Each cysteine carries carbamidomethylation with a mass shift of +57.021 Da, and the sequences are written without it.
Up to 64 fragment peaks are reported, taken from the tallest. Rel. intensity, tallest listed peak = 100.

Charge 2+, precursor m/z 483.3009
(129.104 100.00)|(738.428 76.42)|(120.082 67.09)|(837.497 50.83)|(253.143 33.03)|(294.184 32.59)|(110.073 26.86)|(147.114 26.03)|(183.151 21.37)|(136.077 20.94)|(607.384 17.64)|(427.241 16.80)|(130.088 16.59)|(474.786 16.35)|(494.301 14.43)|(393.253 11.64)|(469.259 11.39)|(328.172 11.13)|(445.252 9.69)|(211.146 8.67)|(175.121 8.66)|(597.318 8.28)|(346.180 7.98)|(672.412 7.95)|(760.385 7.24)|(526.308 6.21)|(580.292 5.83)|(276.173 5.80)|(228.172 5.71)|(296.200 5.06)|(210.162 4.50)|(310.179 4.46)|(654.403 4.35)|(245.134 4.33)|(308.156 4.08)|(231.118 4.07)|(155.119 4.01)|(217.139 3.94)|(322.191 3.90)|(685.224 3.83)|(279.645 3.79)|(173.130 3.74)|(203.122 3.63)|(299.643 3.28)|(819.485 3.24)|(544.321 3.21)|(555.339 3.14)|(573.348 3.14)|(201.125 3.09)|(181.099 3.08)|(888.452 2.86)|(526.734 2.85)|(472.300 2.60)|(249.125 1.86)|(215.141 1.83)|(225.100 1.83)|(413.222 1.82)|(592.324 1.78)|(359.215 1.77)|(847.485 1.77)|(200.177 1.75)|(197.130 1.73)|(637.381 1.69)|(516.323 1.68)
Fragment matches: F immonium (120.082) | y1-H2O (129.104) | y1-NH3 (130.088) | y1 (147.114) | int TV-CO (173.130) | int LT-H2O (197.130) | a2 (200.177) | int TV (201.125) | int VM-CO (203.122) | b2-H2O (210.162) | b2-NH3 (211.146) | int LT (215.141) | int ML-CO (217.139) | b2 (228.172) | int VM (231.118) | int ML (245.134) | y2-H2O (276.173) | y2 (294.184) | int MLT-H2O (328.172) | int MLT (346.180) | b3 (359.215) | y3 (393.253) | int VMLT (445.252) | b4 (472.300) | precursor-NH3^2 (474.786) | y4 (494.301) | b5-H2O (555.339) | b5 (573.348) | y5 (607.384) | b6-H2O (654.403) | b6 (672.412) | y6 (738.428) | b7 (819.485) | y7 (837.497)
Peptide candidates: {"KVMLTVFK": "almost certain, 99%"}
Mods: none; Molecular formula: C46H80N10O10S; Calculated monoisotopic mass: 964.5780 Da; Error: +9.6 ppm; Explained intensity: 71%; From protein: N-alpha-acetyltransferase 40 (NAA40, Q86UY6); Position in protein: 170-177; Taxon: Homo sapiens; Stretches of unproven order: none

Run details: The sample analysed here came from Homo sapiens. Protein digestion was performed with trypsin. The spectra were recorded with HCD fragmentation.